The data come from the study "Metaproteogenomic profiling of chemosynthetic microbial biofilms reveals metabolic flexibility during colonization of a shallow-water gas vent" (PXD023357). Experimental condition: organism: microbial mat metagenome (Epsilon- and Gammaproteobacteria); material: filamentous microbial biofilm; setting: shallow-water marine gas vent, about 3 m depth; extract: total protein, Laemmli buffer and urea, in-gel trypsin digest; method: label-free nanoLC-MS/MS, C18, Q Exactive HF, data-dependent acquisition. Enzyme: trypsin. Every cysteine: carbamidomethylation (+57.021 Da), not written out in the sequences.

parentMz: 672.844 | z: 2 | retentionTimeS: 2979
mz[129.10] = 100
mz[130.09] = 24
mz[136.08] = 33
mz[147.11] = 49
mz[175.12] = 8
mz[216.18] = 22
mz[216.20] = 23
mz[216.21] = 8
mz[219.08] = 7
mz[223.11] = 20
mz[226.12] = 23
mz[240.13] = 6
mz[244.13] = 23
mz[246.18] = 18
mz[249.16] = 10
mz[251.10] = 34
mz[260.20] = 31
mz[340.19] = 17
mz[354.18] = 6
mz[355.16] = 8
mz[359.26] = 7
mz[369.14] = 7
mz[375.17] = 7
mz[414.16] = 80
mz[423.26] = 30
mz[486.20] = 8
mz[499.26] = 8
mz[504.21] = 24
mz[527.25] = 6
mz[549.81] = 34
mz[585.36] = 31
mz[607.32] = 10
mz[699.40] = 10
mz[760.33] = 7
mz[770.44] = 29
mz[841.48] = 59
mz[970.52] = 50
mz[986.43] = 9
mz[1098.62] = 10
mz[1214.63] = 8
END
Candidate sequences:
  MDKEAANPELVK - 99%
Elemental formula: C57H97N15O20S | Backbone bonds with an ion: 10 of 11
Fragment assignments: 147.11 y1 | 246.18 y2 | 359.26 y3 | 585.36 y5 | 699.40 y6 | 770.44 y7 | 841.48 y8 | 970.52 y9 | 1098.62 y10 | 549.81 y10²⁺ | 607.32 y11²⁺ | 375.17 b3 | 504.21 b4 | 760.33 b7 | 986.43 b9 | 129.10 y1-H2O | 130.09 y1-NH3 | 486.20 b4-H2O | 219.08 a2 | 244.13 internal-DK | 340.19 internal-PEL | 354.18 internal-AANP